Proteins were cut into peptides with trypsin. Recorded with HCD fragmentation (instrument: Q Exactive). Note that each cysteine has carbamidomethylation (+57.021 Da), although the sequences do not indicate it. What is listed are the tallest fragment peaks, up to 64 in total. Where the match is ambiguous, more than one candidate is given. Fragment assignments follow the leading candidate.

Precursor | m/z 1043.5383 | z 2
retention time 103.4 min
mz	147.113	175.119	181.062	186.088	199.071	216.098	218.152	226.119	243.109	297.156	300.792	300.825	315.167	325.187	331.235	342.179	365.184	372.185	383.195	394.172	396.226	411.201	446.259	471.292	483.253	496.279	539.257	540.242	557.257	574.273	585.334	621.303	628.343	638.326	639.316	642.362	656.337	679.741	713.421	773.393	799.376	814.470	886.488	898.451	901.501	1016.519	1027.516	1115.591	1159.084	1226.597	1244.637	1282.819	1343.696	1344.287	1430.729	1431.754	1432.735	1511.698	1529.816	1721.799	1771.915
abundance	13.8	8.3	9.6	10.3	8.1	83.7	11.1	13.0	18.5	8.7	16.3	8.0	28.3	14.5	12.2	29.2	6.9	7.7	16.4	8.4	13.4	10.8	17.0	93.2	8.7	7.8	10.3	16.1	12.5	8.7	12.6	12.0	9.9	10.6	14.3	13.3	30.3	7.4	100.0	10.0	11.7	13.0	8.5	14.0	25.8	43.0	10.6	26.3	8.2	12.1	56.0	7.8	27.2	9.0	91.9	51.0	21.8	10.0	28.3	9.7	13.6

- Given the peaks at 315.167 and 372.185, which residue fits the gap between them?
  That is a gap of 57.018, so it matches glycine (G) (residue mass 57.021).

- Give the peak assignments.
  m/z 147.11: y_1 +K
m/z 218.15: y_2 +A
m/z 331.24: y_3 +L
m/z 446.26: y_4 +D
m/z 713.42: y_7 +PGI
m/z 814.47: y_8 +T
m/z 901.50: y_9 +S
m/z 1016.52: y_10 +D
m/z 1115.59: y_11 +V
m/z 1244.64: y_12 +E
m/z 1343.70: y_13 +V
m/z 1430.73: y_14 +S
m/z 1529.82: y_15 +V
m/z 1771.92: y_18 +GGQ
m/z 216.10: b_2 +SQ
m/z 315.17: b_3 +V
m/z 372.19: b_4 +G
m/z 557.26: b_6 +GQ
m/z 656.34: b_7 +V
m/z 199.07: b_2-NH3
m/z 297.16: b_3-H2O
m/z 411.20: b_5-H2O
m/z 539.26: b_6-H2O
m/z 540.24: b_6-NH3
m/z 638.33: b_7-H2O
m/z 639.32: b_7-NH3
m/z 628.34: a_7
m/z 186.09: int. GQ
m/z 243.11: int. GGQ
m/z 342.18: int. QVGG
m/z 383.20: int. PGID
m/z 496.28: int. PGIDL

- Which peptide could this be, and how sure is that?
  1) SQVGGQVSVEVDSTPGIDLAK, 0.99

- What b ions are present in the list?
  b2, b3, b4, b6 and b7.

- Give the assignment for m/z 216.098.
  The signal at m/z 216.098 corresponds to b_2, namely the first 2 residues (SQ), charge 1+.